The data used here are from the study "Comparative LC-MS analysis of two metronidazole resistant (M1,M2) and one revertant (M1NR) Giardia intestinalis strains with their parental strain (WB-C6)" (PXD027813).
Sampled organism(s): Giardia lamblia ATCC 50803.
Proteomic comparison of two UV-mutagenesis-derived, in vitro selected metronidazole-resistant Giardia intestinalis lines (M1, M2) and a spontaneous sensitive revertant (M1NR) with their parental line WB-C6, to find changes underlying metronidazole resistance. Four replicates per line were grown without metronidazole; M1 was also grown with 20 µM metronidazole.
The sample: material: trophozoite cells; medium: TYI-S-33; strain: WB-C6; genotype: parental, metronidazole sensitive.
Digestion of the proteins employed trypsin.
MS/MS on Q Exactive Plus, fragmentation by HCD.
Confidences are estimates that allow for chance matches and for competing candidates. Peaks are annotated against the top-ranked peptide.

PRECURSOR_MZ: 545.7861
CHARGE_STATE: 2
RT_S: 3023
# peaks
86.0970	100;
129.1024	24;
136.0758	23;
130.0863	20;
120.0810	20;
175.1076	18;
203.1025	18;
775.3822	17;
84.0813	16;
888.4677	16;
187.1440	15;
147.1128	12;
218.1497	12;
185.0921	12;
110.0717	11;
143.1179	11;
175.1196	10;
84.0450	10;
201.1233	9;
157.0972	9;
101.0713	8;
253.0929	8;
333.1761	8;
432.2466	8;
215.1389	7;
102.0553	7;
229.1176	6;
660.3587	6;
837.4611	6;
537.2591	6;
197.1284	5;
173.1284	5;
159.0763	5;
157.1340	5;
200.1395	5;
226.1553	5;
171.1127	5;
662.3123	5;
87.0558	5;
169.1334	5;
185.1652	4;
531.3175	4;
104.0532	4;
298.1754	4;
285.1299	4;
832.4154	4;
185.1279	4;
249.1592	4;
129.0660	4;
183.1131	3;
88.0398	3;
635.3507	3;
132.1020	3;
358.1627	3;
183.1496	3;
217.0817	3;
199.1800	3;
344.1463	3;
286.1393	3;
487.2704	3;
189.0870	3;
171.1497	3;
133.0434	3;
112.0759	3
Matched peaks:
147.11: y1
218.15: y2
333.18: y3
432.25: y4
531.32: y5
660.36: y6
775.38: y7
888.47: y8
203.10: b2
129.10: y1-H2O
130.09: y1-NH3
200.14: y2-H2O
201.12: y2-NH3
185.09: b2-H2O
298.18: b3-H2O
175.11: a2
187.14: int(TL-CO)
197.13: int(TL-H2O)
215.14: int(TL)
229.12: int(LD)
286.14: int(VDA)
344.15: int(DEV)
358.16: int(LDE)
84.05: imm E-H2O
84.08: imm K-NH3
86.10: imm L/I
88.04: imm D
102.06: imm E
Candidates, best first:
1) TTLDEVVDAK	99%
Mods: none | Chemical formula: C46H79N11O19 | Calculated mass: 1089.5554 Da | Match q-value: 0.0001 | Neutral mass: 1089.558 Da | Stretches of unproven order: none